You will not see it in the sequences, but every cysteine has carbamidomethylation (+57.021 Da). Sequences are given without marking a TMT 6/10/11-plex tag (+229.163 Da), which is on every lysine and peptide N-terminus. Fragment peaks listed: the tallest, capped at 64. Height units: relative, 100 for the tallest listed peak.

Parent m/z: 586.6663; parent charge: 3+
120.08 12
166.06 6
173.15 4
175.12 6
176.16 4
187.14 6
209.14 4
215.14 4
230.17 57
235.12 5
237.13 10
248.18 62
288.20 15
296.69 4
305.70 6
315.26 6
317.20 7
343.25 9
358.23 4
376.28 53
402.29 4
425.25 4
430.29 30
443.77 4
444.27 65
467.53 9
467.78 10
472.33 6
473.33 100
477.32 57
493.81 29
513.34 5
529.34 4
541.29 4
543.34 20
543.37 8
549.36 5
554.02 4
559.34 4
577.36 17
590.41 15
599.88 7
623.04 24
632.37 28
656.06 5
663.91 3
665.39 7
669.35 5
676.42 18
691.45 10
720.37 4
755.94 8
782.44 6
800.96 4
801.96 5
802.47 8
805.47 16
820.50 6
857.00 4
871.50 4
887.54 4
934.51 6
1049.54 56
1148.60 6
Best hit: ISFVEEDVHPK - 0.99
Chemical formula: C75[13C]8H130N16[15N]2O23
Monoisotopic mass: 1756.9765 Da
Precursor mass error: +0.3 ppm
Intensity explained: 43%
Cleavages seen: 10 of 10
Species: Homo sapiens
Precursor neutral mass: 1756.977 Da
Residues whose order the peaks leave open: none
Fragment annotation:
F immonium 120.08
whole tag 230.17
y3^2 305.70
a1 315.26
b1 343.25
y1 376.28
a2 402.29
b2 430.29
y2 473.33
a3 549.36
b3-18 559.34
b3 577.36
b4 676.42
b5 805.47
b6 934.51
b7 1049.54
b8 1148.60

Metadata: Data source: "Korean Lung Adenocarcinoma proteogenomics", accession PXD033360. Sample source (organism): Homo sapiens. Conditions of this sample: material: lung tissue; clinical group: never-smoker lung adenocarcinoma without EGFR or ALK alteration; extract: tryptic peptides, high-pH reversed-phase fraction, global proteome; fraction: 15. The digest was prepared with trypsin. Mass spectrometer Q Exactive, fragmentation HCD.